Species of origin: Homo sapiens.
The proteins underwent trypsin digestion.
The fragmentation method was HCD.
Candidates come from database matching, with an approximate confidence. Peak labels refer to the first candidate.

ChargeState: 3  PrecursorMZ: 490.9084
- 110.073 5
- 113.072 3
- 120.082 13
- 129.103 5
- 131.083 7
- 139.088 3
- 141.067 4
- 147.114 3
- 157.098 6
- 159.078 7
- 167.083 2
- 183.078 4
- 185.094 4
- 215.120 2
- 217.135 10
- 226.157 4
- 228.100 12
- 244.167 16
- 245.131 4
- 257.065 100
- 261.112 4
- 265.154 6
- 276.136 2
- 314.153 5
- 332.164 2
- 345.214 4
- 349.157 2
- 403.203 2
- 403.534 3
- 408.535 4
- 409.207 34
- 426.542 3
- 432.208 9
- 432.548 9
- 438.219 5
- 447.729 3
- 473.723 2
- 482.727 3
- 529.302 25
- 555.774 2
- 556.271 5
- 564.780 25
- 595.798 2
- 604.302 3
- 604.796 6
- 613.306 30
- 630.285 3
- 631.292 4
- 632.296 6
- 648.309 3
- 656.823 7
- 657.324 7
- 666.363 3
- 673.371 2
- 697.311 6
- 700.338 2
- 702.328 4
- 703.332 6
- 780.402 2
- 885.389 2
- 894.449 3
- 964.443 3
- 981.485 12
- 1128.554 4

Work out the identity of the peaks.
147.114 y1 +K | 244.167 y2 +P | 345.214 y3 +T | 529.302 y5 +PS | 265.154 y5++ | 666.363 y6 +H | 780.402 y7 +N | 894.449 y8 +N | 447.729 y8++ | 981.485 y9 +S | 1128.554 y10 +F | 564.780 y10++ | 613.306 y11++ +P | 409.207 y11+++ | 656.823 y12++ +S | 438.219 y12+++ | 700.338 y13++ +S | 159.078 b2 +AS | 129.103 y1-H2O | 226.157 y2-H2O | 482.727 y9-NH3++ | 555.774 y10-H2O++ | 556.271 y10-NH3++ | 604.302 y11-H2O++ | 604.796 y11-NH3++ | 648.309 y12-NH3++ | 141.067 b2-H2O | 228.100 b3-H2O | 131.083 a2 | 157.098 int. SP-CO | 167.083 int. SP-H2O | 185.094 int. SP | 217.135 int. PF-CO | 245.131 int. PF | 314.153 int. SPF-H2O | 332.164 int. SPF | 697.311 int. PFSNNH | 110.073 imm. H | 120.082 imm. F | 657.324 y12++ 13C

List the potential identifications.
ASSPFSNNHPSTPK
Conf.: high